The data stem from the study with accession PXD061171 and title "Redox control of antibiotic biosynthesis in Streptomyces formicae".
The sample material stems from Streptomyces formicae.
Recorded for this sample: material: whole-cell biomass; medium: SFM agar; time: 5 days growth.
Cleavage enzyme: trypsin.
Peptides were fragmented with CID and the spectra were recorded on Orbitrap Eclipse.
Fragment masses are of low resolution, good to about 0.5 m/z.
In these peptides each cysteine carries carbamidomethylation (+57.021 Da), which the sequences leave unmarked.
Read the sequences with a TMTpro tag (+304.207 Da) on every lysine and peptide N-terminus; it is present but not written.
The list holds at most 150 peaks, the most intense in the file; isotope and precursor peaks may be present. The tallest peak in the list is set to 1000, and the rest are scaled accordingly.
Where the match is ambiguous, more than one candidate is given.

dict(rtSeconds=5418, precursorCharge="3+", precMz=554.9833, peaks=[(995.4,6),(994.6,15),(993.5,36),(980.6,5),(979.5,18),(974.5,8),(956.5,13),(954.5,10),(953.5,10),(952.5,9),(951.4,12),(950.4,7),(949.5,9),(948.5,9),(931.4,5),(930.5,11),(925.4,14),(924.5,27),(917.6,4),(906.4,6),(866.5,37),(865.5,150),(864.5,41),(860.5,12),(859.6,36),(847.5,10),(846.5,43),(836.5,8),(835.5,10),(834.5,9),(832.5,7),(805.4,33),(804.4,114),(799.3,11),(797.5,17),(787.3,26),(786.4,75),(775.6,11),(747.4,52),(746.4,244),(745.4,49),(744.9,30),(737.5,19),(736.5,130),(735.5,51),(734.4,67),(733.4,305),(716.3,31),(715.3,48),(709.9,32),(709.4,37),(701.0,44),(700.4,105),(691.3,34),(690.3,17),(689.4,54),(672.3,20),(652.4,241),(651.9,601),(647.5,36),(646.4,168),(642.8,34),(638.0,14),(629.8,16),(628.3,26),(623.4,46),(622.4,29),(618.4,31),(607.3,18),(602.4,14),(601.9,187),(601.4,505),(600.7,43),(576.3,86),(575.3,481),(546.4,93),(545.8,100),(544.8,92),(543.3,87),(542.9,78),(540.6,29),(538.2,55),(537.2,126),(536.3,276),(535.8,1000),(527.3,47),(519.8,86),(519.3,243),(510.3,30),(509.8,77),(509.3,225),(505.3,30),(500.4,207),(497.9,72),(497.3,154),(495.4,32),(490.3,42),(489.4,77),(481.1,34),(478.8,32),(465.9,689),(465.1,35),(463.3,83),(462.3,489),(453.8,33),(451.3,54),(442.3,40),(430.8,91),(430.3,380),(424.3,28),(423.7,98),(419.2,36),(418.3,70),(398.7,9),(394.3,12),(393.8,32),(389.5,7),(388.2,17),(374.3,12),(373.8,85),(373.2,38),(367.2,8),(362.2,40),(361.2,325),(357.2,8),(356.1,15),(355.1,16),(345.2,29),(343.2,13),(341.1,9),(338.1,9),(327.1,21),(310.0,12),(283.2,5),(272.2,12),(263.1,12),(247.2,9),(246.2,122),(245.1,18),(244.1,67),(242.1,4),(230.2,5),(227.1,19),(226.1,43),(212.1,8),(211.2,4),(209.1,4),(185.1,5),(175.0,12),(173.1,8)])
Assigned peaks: 246.2 -> y2 +AR, 361.2 -> y3 +D, 462.3 -> y4 +T, 575.3 -> y5 +L, 646.4 -> y6 +A, 733.4 -> y7 +S, 804.4 -> y8 +A, 505.3 -> b2 +AE, 618.4 -> b3 +L, 689.4 -> b4 +A, 746.4 -> b5 +G, 373.8 -> b5++, 859.6 -> b6 +L, 430.3 -> b6++, 465.9 -> b7++ +A, 509.3 -> b8++ +S, 544.8 -> b9++ +A, 601.4 -> b10++ +L, 651.9 -> b11++ +T, 628.3 -> y6-H2O, 500.4 -> b8-H2O++, 535.8 -> b9-H2O++, 700.4 -> b12-H2O++, 362.2 -> y3 isotope, 463.3 -> y4 isotope, 576.3 -> y5 isotope, 647.5 -> y6 isotope, 690.3 -> b4 isotope, 734.4 -> y7 isotope, 747.4 -> b5 isotope, 805.4 -> y8 isotope, 860.5 -> b6 isotope
Proposed peptide: AELAGLASALTDAR
Estimated confidence: 0.99
Mods: only the fixed ones
Formula: C65[13C]7H124N18[15N]2O24
Calculated mass: 1661.9273 Da
Precursor error: +0.5 ppm
Protein: DNA repair protein RecN (KY5_1680c, A0A291Q588)
Species: Streptomyces formicae
Precursor neutral mass: 1661.928 Da
Residues whose order the peaks leave open: A1-E2, A13-R14